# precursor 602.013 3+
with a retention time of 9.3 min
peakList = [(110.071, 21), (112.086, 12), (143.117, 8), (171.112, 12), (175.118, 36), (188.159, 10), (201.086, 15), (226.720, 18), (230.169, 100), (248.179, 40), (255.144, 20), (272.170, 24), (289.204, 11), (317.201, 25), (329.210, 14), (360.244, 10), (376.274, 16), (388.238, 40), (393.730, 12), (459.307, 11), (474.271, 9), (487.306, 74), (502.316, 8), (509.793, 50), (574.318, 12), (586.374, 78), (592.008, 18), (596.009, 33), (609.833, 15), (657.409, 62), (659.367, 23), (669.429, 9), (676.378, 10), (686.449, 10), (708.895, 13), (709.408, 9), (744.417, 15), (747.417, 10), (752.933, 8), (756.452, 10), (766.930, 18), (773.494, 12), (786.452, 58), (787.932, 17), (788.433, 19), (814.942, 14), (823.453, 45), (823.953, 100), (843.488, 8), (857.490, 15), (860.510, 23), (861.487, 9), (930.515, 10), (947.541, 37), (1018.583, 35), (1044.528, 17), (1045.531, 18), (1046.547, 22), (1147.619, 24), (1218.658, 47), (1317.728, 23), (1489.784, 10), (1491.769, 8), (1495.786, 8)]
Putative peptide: [+229.1629]-SAVVAEASSSGK[+229.1629]PR [firm, 99%]
Elemental formula: C71[13C]8H136N20[15N]2O25; Intensity explained: 68%; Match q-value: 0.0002
Annotation: y1 = 175.118; y2 = 272.170; y4 = 686.449; y6 = 860.510; y7 = 947.541; y7++ = 474.271; y8 = 1018.583; y8++ = 509.793; y9 = 1147.619; y9++ = 574.318; y10 = 1218.658; y10++ = 609.833; y11 = 1317.728; y11++ = 659.367; y12++ = 708.895; y13++ = 744.417; b1 = 317.201; b2 = 388.238; b3 = 487.306; b4 = 586.374; b5 = 657.409; b6 = 786.452; b7 = 857.490; b12++ = 766.930; y2-NH3 = 255.144; y5-NH3 = 756.452; y6-NH3 = 843.488; y7-NH3 = 930.515; a1 = 289.204; a2 = 360.244; a3 = 459.307; precursor-H2O+++ = 596.009; int(AV-CO) = 143.117; int(AV) = 171.112; int(AE) = 201.086; int(SGK[+229.1629]) = 502.316; immonium R-NH3 = 112.086; intact tag = 230.169; y12++ isotope = 709.408

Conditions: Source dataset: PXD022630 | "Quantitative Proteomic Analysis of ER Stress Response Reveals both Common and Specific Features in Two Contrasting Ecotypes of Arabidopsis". The sample material stems from Arabidopsis thaliana. Experimental condition: material: whole seedlings. Protease used: trypsin. Data were collected with HCD fragmentation on Q Exactive.